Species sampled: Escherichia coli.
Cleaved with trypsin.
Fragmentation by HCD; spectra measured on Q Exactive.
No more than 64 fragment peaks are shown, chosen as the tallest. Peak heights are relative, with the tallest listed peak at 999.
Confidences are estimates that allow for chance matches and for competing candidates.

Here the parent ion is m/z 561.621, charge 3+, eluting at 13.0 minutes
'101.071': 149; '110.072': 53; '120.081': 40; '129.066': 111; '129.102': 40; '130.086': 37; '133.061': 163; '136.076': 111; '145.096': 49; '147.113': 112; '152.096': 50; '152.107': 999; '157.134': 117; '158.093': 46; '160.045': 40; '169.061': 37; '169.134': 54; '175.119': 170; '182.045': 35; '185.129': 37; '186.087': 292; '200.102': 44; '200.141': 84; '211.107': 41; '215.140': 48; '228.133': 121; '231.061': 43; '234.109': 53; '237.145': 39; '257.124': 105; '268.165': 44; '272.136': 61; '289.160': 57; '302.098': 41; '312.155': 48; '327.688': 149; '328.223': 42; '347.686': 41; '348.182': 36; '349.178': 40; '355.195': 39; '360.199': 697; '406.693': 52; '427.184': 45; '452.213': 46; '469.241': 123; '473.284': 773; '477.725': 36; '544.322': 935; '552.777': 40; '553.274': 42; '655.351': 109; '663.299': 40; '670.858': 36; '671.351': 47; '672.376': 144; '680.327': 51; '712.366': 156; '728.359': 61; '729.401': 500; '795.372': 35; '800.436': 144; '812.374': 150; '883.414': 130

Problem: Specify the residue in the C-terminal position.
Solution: Arginine, R.

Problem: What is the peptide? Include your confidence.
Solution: INSAK[+68.0262]DDAAGQAIANR
Conf.: 99%

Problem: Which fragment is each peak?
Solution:
101.071: imm(Q)
129.066: AG internal
157.134: AI-CO internal
158.093: y1-NH3
175.119: y1
185.129: AI internal
186.087: GQ internal
200.102: QA internal
200.141: a2
211.107: b2-NH3
228.133: b2
231.061: DD internal
237.145: y4^2
257.124: AGQ internal
268.165: AK[+68.0262] internal
272.136: y2-NH3
289.160: y2
302.098: DDA internal
312.155: K[+68.0262]D internal
349.178: b6^2
355.195: SAK[+68.0262] internal
360.199: y3
406.693: b7^2
427.184: K[+68.0262]DD internal
469.241: NSAK[+68.0262] internal
473.284: y4
477.725: b9^2
544.322: y5
655.351: y6-NH3
672.376: y6
680.327: b6-NH3
712.366: y7-NH3
728.359: y14^2
729.401: y7
800.436: y8
812.374: b7
883.414: b8

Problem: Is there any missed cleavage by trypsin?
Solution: None present.

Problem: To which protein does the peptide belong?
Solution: Flagellin (fliC, P04949), residues 38 to 53.